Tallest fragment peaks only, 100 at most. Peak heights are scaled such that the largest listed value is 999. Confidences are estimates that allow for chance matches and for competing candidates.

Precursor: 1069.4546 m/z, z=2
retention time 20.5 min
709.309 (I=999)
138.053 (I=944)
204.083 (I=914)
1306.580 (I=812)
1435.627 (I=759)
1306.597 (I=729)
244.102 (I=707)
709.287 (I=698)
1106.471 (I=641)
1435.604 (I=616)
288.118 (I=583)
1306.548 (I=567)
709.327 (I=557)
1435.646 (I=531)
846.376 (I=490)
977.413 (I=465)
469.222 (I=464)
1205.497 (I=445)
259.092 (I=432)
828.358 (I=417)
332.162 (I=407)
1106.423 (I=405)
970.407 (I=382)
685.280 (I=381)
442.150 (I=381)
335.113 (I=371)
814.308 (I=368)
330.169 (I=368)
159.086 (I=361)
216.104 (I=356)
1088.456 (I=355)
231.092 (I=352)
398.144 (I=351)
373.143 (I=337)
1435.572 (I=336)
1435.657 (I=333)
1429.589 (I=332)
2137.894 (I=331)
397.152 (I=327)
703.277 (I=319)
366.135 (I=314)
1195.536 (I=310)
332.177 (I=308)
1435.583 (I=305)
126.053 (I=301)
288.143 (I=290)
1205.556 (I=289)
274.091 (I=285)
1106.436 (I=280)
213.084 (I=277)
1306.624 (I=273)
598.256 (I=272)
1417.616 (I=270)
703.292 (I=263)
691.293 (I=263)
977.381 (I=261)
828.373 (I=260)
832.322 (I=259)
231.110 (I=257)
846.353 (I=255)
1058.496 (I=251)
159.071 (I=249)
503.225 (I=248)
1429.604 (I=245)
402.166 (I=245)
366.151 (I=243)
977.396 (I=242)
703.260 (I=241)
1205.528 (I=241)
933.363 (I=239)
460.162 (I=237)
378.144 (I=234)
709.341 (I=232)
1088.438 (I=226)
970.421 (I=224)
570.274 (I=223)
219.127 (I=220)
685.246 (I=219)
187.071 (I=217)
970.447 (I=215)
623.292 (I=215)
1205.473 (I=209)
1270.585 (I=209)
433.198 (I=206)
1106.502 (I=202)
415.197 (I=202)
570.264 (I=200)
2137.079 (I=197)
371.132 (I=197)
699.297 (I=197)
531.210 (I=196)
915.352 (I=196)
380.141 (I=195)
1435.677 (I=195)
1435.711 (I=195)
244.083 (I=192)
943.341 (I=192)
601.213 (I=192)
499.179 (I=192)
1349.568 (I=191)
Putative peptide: GDTGEGWETVEMHPAYTEE
Confidence: 0.99
Modifications: none | Molecular formula: C91H128N22O36S | Error: +17.0 ppm | Protein: Nucleobindin-1 (NUCB1, Q02818) | Residues: 327-345 | Measured neutral mass: 2136.895 Da | Residues the ladder does not order: G1-T3, G4-E5, G6-W7, P14-Y16, T17-E19
Peak identities: y2-H2O = 259.092, b3 = 274.091, internal TGE = 288.118, internal ETV = 330.169, internal PAY = 332.162, internal MHP = 366.151, internal EGW = 373.143, y3 = 378.144, internal EMH-H2O = 380.141, internal EMH = 398.144, internal PAYT = 433.198, b5-H2O = 442.150, b5 = 460.162, internal HPAY = 469.222, b6-H2O = 499.179, b7-H2O = 685.246, y6-H2O = 691.293, b7 = 703.260, y12-H2O^2 = 709.287, y6 = 709.309, b8-H2O = 814.308, y7-H2O = 828.358, b8 = 832.322, y7 = 846.353, b9-H2O = 915.352, b9 = 933.363, y8 = 977.396, y9-H2O = 1088.438, y9 = 1106.436, y10 = 1205.528, y11 = 1306.548, y12-H2O = 1417.616, b13 = 1429.589, y12 = 1435.604

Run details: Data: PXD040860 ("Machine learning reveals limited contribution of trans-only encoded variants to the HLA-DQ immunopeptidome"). The sample originates from Homo sapiens. Experimental condition: run type: fraction series; strain: IHW09060; material: HLA-homozygous B lymphoblastoid cells; medium: RPMI with 15% fetal bovine serum and sodium pyruvate; extract: HLA-DQ-bound peptides (SPVL3 antibody affinity eluate); fraction: RP-HPLC fraction 21. Data were acquired on peptides that had not been treated with a protease. Mass spectrometer used: TripleTOF 5600.